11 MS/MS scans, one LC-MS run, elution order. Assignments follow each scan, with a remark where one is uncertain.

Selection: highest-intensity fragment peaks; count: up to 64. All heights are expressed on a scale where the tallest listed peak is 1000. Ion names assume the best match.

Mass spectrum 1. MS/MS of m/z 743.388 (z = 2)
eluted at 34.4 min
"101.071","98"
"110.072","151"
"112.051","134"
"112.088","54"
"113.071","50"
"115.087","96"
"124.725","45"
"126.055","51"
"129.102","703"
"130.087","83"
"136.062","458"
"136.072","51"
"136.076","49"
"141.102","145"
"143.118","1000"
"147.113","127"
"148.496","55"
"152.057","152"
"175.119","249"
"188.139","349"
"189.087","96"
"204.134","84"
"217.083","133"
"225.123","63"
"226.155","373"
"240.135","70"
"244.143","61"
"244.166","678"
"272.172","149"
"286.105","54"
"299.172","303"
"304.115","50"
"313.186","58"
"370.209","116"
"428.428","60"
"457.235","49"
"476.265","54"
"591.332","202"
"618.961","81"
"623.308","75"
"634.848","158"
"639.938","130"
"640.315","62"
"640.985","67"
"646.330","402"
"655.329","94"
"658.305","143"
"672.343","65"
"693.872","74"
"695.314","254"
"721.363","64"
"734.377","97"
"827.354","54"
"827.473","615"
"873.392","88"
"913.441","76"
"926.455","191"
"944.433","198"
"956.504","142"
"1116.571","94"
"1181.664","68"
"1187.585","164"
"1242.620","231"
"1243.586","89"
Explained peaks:
147.113 → y1
244.166 → y2
1116.571 → y10
1187.585 → y11
299.172 → b2
370.209 → b3
457.235 → b4
1242.620 → b11
129.102 → y1-H2O
130.087 → y1-NH3
226.155 → y2-H2O
143.118 → a1
734.377 → precursor-H2O++
101.071 → immonium Q
Ranking:
1. (cam)-LQASNVTNKNDPK	about even, 40%
Observed mass: 1484.761 Da

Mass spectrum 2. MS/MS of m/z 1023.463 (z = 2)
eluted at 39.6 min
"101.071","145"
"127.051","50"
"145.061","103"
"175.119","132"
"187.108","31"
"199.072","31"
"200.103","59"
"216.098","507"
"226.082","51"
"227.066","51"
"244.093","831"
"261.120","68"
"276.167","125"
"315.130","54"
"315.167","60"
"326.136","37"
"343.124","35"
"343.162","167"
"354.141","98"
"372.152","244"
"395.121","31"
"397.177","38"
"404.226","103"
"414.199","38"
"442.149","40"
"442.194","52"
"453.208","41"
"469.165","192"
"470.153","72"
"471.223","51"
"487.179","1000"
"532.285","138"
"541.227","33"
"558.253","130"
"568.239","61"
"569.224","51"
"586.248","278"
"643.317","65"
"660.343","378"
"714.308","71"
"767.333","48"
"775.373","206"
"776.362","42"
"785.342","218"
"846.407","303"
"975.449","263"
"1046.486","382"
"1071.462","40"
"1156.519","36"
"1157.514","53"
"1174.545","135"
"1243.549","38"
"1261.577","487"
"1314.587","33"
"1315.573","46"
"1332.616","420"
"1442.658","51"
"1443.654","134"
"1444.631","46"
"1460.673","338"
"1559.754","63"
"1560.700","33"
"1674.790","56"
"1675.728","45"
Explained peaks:
175.119 → y1
276.167 → y2
404.226 → y3
532.285 → y4
660.343 → y5
775.373 → y6
846.407 → y7
975.449 → y8
1046.486 → y9
1174.545 → y10
1261.577 → y11
1332.616 → y12
1460.673 → y13
1559.754 → y14
244.093 → b2
372.152 → b3
487.179 → b4
586.248 → b5
714.308 → b6
785.342 → b7
1071.462 → b10
643.317 → y5-NH3
1157.514 → y10-NH3
1442.658 → y13-H2O
1443.654 → y13-NH3
226.082 → b2-H2O
354.141 → b3-H2O
469.165 → b4-H2O
470.153 → b4-NH3
568.239 → b5-H2O
569.224 → b5-NH3
767.333 → b7-H2O
145.061 → a1
216.098 → a2
558.253 → a5
200.103 → internal AQ
315.130 → internal AQD
343.162 → internal QDV
414.199 → internal AQDV
471.223 → internal QDVQ
101.071 → immonium Q
Ranking:
1. D(cam)AQDVQASQAEADQQQTR	about even, 45%
2. (cam)-DAQDVQASQAEADQQQTR	less likely, 15%
Too few site-determining ions to place the modification firmly.
Observed mass: 2044.911 Da

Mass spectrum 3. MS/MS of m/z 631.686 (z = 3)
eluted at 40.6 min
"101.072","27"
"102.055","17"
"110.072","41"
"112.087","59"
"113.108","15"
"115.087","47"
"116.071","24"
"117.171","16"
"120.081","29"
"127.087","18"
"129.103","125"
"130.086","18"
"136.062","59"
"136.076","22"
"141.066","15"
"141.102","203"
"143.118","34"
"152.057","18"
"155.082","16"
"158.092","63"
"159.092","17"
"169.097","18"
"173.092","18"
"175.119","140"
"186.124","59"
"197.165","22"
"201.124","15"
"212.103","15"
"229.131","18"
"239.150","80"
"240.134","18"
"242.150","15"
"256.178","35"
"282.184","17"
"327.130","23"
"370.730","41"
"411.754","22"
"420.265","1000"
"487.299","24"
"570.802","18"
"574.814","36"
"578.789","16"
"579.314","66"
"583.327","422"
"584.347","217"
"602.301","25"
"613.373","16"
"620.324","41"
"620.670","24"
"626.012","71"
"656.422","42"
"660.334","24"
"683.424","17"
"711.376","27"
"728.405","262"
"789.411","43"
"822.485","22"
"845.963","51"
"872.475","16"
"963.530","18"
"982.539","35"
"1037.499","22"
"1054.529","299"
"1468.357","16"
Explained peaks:
175.119 → y1
487.299 → y4
584.347 → y5
370.730 → y6++
420.265 → y7++
583.327 → y10++
186.124 → b1
613.373 → b5
728.405 → b6
1054.529 → b9
158.092 → y1-NH3
229.131 → y2-NH3
411.754 → y7-NH3++
574.814 → y10-NH3++
789.411 → y14-NH3++
282.184 → b2-NH3
141.102 → b2-H2O++
711.376 → b6-NH3
1037.499 → b9-NH3
626.012 → precursor-NH3+++
212.103 → internal PN
242.150 → internal IQ
256.178 → internal VR
327.130 → internal DPN
101.072 → immonium Q
112.087 → immonium R-NH3
Ranking:
1. (cam)-KLTGRDPNDVRPIQAR	more likely than not, 70%
2. K(cam)LTGRDPNDVRPIQAR	less likely, 20%
Too few site-determining ions to place the modification firmly.
Observed mass: 1892.036 Da

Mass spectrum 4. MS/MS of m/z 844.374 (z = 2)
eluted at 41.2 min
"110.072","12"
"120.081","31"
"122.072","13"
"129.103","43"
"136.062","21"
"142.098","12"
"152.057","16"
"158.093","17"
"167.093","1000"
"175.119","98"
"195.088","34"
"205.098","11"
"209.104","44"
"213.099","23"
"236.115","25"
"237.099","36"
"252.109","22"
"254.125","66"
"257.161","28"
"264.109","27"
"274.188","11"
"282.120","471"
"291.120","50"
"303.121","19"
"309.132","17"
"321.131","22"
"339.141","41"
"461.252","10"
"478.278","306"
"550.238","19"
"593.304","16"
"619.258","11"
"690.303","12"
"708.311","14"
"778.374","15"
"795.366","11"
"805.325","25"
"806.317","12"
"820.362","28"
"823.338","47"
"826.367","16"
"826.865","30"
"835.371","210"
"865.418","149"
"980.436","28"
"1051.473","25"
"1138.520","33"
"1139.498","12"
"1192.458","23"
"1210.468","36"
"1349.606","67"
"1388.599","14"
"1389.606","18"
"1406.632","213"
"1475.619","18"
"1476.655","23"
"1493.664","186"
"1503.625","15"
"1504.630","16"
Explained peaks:
175.119 → y1
274.188 → y2
478.278 → y4
593.304 → y5
865.418 → y8
980.436 → y9
1051.473 → y10
1138.520 → y11
1349.606 → y13
1406.632 → y14
1493.664 → y15
282.120 → b2
339.141 → b3
550.238 → b5
708.311 → b7
823.338 → b8
1210.468 → b12
158.093 → y1-NH3
257.161 → y2-NH3
461.252 → y4-NH3
1389.606 → y14-NH3
264.109 → b2-H2O
321.131 → b3-H2O
619.258 → b6-H2O
690.303 → b7-H2O
805.325 → b8-H2O
806.317 → b8-NH3
1192.458 → b12-H2O
167.093 → a1
254.125 → a2
835.371 → precursor-H2O++
205.098 → internal GF
110.072 → immonium H
120.081 → immonium F
Ranking:
1. H(cam)SGPNSADSANDGFVR	more likely than not, 65%
2. (cam)-HSGPNSADSANDGFVR	less likely, 20%
Too few site-determining ions to place the modification firmly.
Observed mass: 1686.733 Da

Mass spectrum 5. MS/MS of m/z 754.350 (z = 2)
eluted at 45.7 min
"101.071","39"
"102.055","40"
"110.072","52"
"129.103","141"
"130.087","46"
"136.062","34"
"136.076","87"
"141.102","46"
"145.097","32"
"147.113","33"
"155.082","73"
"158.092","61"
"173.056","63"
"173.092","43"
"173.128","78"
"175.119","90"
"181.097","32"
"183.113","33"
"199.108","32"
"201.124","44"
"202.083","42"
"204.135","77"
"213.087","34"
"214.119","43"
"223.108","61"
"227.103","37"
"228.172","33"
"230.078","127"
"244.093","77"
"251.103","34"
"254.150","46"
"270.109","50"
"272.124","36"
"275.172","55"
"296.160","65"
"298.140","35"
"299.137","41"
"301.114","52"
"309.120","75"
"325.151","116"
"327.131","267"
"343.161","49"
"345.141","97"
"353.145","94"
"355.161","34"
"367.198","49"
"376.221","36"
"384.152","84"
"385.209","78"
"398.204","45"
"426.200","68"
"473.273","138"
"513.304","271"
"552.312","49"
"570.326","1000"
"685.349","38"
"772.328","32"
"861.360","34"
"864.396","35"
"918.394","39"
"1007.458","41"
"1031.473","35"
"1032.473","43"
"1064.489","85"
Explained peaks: no assignments
Ranking: no reliable match
Observed mass: 1506.685 Da

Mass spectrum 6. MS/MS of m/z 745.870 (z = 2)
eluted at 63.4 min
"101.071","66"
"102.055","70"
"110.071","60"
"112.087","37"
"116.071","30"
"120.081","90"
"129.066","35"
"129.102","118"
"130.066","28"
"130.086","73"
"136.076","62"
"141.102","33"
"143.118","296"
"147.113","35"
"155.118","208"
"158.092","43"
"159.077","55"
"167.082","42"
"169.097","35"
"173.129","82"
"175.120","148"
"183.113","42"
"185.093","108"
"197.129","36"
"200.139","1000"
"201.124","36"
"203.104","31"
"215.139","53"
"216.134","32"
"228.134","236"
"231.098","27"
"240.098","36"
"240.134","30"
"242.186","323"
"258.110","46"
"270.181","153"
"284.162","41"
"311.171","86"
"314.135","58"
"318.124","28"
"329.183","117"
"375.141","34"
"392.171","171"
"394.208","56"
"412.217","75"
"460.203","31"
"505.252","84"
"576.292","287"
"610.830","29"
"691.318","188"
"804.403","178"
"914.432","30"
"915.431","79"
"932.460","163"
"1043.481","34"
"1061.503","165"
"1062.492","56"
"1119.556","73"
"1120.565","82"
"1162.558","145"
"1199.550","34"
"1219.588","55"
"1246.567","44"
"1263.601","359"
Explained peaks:
175.120 → y1
392.171 → y3
505.252 → y4
576.292 → y5
691.318 → y6
804.403 → y7
932.460 → y8
1061.503 → y9
1162.558 → y10
1263.601 → y11
228.134 → b2
329.183 → b3
158.092 → y1-NH3
318.124 → y2-NH3
375.141 → y3-NH3
1246.567 → y11-NH3
311.171 → b3-H2O
412.217 → b4-H2O
200.139 → a2
185.093 → internal TT-H2O
197.129 → internal IT-H2O
203.104 → internal TT
215.139 → internal IT
231.098 → internal TE
240.098 → internal EQ-H2O
258.110 → internal EQ
460.203 → internal TTEQ
101.071 → immonium Q
102.055 → immonium E
112.087 → immonium R-NH3
Ranking:
1. (cam)-GITTEQLDALGC(cam)R	more likely than not, 65%
Observed mass: 1489.725 Da

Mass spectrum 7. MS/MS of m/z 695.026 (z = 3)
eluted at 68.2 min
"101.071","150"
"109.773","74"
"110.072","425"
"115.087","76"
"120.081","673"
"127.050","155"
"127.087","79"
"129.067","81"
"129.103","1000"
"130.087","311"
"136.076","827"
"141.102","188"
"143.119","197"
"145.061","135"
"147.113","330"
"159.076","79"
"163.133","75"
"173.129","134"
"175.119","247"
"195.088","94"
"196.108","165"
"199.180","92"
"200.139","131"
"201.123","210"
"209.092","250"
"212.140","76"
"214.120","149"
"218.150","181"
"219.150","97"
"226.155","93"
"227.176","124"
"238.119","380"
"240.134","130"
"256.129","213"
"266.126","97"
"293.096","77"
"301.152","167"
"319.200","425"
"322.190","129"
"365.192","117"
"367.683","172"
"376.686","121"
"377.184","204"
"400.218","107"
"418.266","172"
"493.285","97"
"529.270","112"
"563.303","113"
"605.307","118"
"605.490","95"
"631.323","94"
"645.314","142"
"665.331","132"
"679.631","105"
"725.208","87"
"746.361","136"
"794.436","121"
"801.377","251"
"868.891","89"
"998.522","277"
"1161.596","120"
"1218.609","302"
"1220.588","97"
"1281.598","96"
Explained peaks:
147.113 → y1
218.150 → y2
319.200 → y3
418.266 → y4
794.436 → y7
998.522 → y9
1161.596 → y10
1218.609 → y11
301.152 → b2
400.218 → b3
665.331 → b6
376.686 → b7++
645.314 → b12++
129.103 → y1-H2O
130.087 → y1-NH3
200.139 → y2-H2O
201.123 → y2-NH3
256.129 → b5-NH3++
367.683 → b7-H2O++
145.061 → a1
101.071 → internal AG-CO
129.067 → internal AG
195.088 → internal GH
214.120 → internal VN
266.126 → internal AGH
365.192 → internal VAGH
377.184 → internal VNY
110.072 → immonium H
120.081 → immonium F
136.076 → immonium Y
Ranking:
1. (cam)-DKVAGHSLGYGFVNYVTAK	about even, 60%
2. DK(cam)VAGHSLGYGFVNYVTAK	less likely, 10%
Too few site-determining ions to place the modification firmly.
Observed mass: 2082.056 Da

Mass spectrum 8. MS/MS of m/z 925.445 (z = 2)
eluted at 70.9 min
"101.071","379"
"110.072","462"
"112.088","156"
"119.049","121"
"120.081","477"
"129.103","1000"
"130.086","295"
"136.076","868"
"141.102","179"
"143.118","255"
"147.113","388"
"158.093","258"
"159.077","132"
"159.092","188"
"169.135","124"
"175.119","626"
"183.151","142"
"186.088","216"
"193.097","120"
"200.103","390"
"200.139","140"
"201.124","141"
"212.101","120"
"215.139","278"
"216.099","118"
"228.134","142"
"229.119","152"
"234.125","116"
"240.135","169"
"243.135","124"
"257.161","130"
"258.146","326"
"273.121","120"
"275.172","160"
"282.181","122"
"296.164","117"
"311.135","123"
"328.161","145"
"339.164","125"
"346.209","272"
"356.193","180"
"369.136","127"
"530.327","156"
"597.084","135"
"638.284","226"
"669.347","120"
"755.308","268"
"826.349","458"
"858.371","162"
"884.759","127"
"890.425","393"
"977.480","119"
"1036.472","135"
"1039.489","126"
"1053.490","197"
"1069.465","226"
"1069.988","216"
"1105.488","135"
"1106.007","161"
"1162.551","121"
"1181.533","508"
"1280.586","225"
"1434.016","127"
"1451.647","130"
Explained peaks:
175.119 → y1
755.308 → y5
826.349 → y6
1053.490 → y8
1181.533 → y9
1280.586 → y10
243.135 → b2
669.347 → b6
158.093 → y1-NH3
1036.472 → y8-NH3
296.164 → b3-H2O
215.139 → a2
328.161 → internal AQQ
356.193 → internal QQV
101.071 → immonium Q
112.088 → immonium R-NH3
136.076 → immonium Y
Ranking:
1. ELAQQVQQVAAE(cam)YC(cam)R	about even, 60%
Observed mass: 1848.875 Da

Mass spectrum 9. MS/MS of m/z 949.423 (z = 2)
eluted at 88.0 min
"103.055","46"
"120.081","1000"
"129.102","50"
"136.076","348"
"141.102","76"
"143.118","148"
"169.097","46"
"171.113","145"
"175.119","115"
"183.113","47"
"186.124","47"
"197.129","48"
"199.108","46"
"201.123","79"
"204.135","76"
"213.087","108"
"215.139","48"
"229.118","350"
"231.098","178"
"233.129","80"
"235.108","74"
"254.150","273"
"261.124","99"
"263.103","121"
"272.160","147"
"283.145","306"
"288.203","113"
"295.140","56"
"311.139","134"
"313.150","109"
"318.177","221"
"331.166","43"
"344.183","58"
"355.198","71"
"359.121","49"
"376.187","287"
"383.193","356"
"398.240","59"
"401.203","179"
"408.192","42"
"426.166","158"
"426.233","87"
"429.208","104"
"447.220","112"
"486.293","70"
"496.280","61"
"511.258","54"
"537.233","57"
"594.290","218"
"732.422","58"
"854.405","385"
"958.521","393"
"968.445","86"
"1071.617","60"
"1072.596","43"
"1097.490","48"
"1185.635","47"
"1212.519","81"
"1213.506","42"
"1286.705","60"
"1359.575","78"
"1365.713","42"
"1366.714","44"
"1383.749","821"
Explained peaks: no assignments
Ranking: not identified
Observed mass: 1896.831 Da

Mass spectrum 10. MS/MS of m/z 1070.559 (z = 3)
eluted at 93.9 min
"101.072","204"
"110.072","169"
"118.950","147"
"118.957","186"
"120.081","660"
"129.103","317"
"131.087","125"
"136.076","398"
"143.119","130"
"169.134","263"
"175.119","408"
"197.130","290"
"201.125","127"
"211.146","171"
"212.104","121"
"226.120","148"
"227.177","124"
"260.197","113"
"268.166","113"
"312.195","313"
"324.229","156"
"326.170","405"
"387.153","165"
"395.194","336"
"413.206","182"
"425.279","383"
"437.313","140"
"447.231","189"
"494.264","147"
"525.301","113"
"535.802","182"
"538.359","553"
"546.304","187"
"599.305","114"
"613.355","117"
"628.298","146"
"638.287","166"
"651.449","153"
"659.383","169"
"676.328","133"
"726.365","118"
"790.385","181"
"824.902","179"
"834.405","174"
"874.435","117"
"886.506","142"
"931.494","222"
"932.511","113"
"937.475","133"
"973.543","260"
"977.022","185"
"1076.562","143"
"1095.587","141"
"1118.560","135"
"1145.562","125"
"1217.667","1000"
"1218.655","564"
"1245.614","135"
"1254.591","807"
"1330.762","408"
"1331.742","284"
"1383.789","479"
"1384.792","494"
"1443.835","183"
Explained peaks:
175.119 → y1
447.231 → y5
546.304 → y6
659.383 → y7
886.506 → y10
973.543 → y11
535.802 → y12++
1217.667 → y13
1330.762 → y14
1443.835 → y15
1254.591 → b12
676.328 → b13++
790.385 → b15++
387.153 → b4-H2O
599.305 → b6-H2O
824.902 → b16-H2O++
874.435 → b17-H2O++
326.170 → internal PVE
413.206 → internal PVES
525.301 → internal PSGGLL
101.072 → immonium Q
110.072 → immonium H
120.081 → immonium F
Ranking:
1. TSESVLSVEHGQPVESVLLFPSGGLLVSAGGR via the M+1 peak	highly likely, 85%
Mods: none; Chemical formula: C141H230N38O47; Observed mass: 3208.655 Da (M+1 peak)

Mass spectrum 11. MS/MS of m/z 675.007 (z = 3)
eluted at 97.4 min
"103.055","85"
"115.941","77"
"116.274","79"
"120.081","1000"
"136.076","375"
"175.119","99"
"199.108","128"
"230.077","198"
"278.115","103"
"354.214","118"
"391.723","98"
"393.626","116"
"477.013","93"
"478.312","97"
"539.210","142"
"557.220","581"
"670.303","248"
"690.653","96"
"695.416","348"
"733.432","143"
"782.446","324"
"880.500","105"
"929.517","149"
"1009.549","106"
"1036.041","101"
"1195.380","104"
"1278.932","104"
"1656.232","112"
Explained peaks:
175.119 → y1
695.416 → y6
782.446 → y7
391.723 → y7++
929.517 → y8
199.108 → b2
557.220 → b5
670.303 → b6
354.214 → y3-NH3
539.210 → b5-H2O
230.077 → internal ND
278.115 → internal YN
120.081 → immonium F
136.076 → immonium Y
Ranking:
1. (+26)-ATENDIYNFFSPLNPVR	about even, 40%
Observed mass: 2021.999 Da

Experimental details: Species in the dataset: Escherichia coli and Homo sapiens. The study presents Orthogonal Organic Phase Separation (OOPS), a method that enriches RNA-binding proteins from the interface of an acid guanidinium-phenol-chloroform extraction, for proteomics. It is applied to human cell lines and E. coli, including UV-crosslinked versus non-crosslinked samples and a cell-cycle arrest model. UV crosslinking of cells, OOPS interface enrichment of RNA-protein complexes, RNase release of proteins, tryptic digestion; nanoLC C18 50 cm, data-dependent top-20 HCD on Q Exactive (HEK293) or Orbitrap Lumos. The sample: strain: HEK-293; material: cells; method: Q Exactive, data-dependent HCD, unlabeled. Digestion: trypsin. Ions fragmented via HCD.